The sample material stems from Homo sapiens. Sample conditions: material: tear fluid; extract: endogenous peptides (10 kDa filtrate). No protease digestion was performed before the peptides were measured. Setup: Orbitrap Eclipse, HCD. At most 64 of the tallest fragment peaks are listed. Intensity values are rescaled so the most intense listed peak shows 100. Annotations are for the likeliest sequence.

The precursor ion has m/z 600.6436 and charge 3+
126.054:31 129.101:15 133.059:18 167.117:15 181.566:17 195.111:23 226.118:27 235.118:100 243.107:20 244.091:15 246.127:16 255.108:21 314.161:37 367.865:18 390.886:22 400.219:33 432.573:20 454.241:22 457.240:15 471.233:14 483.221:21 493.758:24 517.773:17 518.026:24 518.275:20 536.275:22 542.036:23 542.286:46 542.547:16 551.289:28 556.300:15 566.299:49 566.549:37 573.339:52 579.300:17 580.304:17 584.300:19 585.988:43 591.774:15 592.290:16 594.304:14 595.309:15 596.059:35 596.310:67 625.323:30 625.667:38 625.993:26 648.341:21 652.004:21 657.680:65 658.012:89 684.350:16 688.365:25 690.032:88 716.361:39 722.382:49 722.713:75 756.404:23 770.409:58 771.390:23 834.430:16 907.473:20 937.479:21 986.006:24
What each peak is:
y1 +N	133.06
b7	770.41
b8 +H	907.47
b8^2	454.24
b10^2 +PP	551.29
b12^2 +PP	648.34
b15^2 +PFQ	834.43
y2-H2O	243.11
y2-NH3	244.09
b9-H2O^2	493.76
b10-H2O^2	542.29
Hits:
1) KPGGHHRHPPPPPFQN (confidence 90%)
Modifications: none
Formula: C82H118N28O19
Calculated monoisotopic mass: 1798.9128 Da
Error: -2.1 ppm
Cleavages seen: 5 of 15
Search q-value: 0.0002
Protein: Proline-rich protein 4 (PRR4, Q16378)
Observed mass: 1798.909 Da
Order not fixed by the main ion series: K1-R7, P13-Q15